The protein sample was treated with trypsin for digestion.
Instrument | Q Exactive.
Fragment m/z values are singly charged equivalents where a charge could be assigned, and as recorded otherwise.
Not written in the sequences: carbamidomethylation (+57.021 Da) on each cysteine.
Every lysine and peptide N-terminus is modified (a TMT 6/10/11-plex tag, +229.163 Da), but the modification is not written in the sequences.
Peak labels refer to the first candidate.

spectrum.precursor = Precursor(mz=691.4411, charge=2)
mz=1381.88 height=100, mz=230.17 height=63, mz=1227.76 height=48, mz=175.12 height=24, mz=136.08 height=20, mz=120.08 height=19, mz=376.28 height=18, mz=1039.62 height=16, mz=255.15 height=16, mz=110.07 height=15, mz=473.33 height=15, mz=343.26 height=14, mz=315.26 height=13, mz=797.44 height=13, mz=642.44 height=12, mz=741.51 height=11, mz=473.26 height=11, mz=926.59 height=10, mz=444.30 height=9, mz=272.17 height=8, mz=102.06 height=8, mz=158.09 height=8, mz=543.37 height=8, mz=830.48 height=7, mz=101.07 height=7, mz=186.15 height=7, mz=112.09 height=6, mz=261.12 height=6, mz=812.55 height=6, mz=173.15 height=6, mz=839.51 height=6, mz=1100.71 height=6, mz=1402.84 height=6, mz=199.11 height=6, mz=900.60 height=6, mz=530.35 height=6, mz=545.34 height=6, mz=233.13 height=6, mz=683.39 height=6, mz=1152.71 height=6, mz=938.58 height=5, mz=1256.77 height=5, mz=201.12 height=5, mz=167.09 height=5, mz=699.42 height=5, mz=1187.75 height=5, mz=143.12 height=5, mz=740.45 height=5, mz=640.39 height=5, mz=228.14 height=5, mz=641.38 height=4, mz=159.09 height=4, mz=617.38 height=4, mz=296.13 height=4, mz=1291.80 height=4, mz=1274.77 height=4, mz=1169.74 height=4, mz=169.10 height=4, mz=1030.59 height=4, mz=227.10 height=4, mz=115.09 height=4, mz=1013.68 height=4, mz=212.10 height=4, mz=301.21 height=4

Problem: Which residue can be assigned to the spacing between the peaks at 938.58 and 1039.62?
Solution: A gap of 101.04 fits threonine (T), residue mass 101.05.

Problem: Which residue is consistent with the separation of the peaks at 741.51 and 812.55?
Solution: Taking the difference yields 71.04, in agreement with alanine (A), residue mass 71.04.

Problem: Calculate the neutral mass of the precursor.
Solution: A neutral mass of 1380.868 Da follows from (m/z − 1.00728) × 2.

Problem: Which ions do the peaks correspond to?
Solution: 175.12 (y1+ +R), 272.17 (y2+ +P), 641.38 (y6+), 740.45 (y7+ +V), 839.51 (y8+ +V), 938.58 (y9+ +V), 1039.62 (y10+ +T), 343.26 (b1+ +L), 444.30 (b2+ +T), 543.37 (b3+ +V), 642.44 (b4+ +V), 741.51 (b5+ +V), 812.55 (b6+ +A), 926.59 (b7+ +N), 158.09 (y1-NH3+), 255.15 (y2-NH3+), 315.26 (a1+), 1381.88 (precursor+), 112.09 (imm. R-NH3), 230.17 (tag ion)

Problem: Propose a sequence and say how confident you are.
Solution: LTVVVANLAPR
ID confidence: 99%

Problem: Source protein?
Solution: Methionine--tRNA ligase (metG, Q0K7K0), residues 635 to 645.

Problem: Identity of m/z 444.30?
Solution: Identity of m/z 444.30: b2+ - the first 2 residues (LT), charge 1+.